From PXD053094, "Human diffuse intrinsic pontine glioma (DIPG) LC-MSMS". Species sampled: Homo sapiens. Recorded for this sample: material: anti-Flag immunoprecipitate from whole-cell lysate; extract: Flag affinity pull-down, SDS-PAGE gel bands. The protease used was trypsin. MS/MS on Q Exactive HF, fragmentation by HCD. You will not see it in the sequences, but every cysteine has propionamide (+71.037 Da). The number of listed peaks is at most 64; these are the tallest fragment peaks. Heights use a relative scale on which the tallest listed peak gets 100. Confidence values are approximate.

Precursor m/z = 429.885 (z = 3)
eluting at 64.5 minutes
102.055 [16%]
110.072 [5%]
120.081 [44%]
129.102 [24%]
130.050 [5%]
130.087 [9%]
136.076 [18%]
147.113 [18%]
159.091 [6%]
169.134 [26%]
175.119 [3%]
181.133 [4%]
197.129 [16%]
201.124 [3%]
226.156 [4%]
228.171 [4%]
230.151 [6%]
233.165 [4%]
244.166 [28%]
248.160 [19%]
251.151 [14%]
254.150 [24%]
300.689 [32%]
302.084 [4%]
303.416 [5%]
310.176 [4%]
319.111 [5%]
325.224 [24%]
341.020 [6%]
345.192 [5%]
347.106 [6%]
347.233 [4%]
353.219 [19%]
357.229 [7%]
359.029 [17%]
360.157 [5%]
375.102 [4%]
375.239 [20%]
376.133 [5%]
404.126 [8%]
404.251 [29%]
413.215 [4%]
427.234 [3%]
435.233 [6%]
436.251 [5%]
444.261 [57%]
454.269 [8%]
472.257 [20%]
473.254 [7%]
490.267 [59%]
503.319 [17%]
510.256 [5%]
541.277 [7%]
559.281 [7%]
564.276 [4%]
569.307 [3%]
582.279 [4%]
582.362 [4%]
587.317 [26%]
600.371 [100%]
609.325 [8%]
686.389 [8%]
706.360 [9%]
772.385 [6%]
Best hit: IHTTEFEWPK 99%
Formula: C61H86N14O17; Bonds covered: 5 of 9; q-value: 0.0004; Organism: Homo sapiens; Neutral mass: 1286.633 Da; Order not shown by the fragments: I1-H2, T3-E5, E7-W8
Peak labels: 147.113 (y(1)) | 244.166 (y(2)) | 559.281 (y(4)) | 706.360 (y(5)) | 251.151 (b(2)) | 582.279 (b(5)) | 129.102 (y(1)-H2O) | 130.087 (y(1)-NH3) | 226.156 (y(2)-H2O) | 413.215 (y(3)-NH3) | 541.277 (y(4)-H2O) | 435.233 (b(4)-H2O) | 564.276 (b(5)-H2O) | 102.055 (immonium E) | 110.072 (immonium H) | 120.081 (immonium F) | 159.091 (immonium W)